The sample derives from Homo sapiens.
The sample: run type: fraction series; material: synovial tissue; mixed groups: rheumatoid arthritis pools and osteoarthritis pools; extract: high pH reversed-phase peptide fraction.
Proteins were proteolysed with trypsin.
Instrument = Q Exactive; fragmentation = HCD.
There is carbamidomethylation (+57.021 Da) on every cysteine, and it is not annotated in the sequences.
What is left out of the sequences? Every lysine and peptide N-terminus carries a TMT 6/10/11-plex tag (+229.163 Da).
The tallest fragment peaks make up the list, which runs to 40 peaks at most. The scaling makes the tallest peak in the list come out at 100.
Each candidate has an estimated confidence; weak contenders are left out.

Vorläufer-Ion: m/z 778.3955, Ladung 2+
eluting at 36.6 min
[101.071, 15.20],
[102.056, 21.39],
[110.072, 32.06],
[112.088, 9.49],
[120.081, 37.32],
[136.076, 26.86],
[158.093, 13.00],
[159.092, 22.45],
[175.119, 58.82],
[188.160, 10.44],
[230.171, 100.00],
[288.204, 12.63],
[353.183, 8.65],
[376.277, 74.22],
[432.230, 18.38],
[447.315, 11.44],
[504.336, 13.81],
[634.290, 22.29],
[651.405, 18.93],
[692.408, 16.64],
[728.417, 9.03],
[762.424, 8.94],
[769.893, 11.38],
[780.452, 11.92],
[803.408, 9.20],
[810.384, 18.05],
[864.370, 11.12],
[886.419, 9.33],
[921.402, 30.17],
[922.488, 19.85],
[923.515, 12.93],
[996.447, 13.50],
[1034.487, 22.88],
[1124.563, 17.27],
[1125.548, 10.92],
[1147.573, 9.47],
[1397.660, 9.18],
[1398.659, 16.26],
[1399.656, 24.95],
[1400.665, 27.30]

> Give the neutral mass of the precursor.
The value is 1554.776 Da, the product of (m/z − 1.00728) and 2.

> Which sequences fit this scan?
SDSDTEGLLFSR - near certain

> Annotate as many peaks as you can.
102.06 (imm. E); 112.09 (imm. R-NH3); 120.08 (imm. F); 158.09 (y1-NH3); 175.12 (y1); 230.17 (cleaved tag); 432.23 (b2); 634.29 (b4); 692.41 (y6); 921.40 (b7); 1034.49 (b8); 1124.56 (y10); 1147.57 (b9)